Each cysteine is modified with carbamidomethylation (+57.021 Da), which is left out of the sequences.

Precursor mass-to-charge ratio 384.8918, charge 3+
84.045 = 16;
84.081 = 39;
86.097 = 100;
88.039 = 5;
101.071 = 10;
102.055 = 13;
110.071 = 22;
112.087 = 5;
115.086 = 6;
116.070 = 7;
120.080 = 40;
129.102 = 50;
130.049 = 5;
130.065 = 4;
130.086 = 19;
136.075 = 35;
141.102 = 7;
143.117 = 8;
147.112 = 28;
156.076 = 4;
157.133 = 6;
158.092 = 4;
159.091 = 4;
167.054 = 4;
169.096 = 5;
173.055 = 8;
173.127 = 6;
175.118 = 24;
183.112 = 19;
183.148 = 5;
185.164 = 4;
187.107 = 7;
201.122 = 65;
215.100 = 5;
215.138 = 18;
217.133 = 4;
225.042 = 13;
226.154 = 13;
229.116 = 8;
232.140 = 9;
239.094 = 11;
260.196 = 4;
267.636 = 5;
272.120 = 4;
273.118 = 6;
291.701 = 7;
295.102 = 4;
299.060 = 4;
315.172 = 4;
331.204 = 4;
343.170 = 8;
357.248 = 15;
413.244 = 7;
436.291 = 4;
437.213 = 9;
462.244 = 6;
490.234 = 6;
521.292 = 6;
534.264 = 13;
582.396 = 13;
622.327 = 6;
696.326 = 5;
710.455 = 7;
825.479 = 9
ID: no confident match

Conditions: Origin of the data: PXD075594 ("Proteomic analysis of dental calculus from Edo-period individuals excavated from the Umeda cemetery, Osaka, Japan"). Palaeoproteomic analysis of dental calculus from premodern commoners buried in an urban cemetery, used to identify dietary proteins and assess the accessibility of food items. Calculus from each individual was extracted separately, and EDTA and pellet fractions were analysed by LC-MS/MS alongside bone collagen stable isotope analysis. Sample details: organism: Homo sapiens; material: dental calculus (archaeological). The digest was prepared with trypsin. Peptides were fragmented with HCD and the spectra were recorded on Q Exactive Plus.